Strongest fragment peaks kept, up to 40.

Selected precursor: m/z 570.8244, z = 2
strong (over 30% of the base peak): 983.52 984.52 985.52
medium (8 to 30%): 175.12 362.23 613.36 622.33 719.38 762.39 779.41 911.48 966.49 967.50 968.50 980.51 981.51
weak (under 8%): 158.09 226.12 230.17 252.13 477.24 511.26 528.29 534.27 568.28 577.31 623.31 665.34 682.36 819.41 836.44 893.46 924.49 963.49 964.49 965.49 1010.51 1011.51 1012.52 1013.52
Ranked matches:
1. [TMTpro]-GPPGPQGAR: 99%
Monoisotopic mass: 1139.6372 Da
Share of listed intensity explained: 22%
Cleavages seen: 4 of 8
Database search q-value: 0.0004
Precursor neutral mass: 1139.634 Da
Annotation:
| m/z | ion |
|---|---|
| 158.09 | y1-NH3 |
| 175.12 | y1 |
| 252.13 | PPG internal |
| 362.23 | b1 |
| 477.24 | PPGPQ internal |
| 511.26 | y5-NH3 |
| 528.29 | y5 |
| 534.27 | PPGPQG internal |
| 568.28 | y6-NH3 |
| 613.36 | b4 |
| 665.34 | y7-NH3 |
| 682.36 | y7 |
| 762.39 | y8-NH3 |
| 779.41 | y8 |

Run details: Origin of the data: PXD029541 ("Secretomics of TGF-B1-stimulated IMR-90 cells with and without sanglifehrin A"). The sample originates from Homo sapiens. enzyme=trypsin.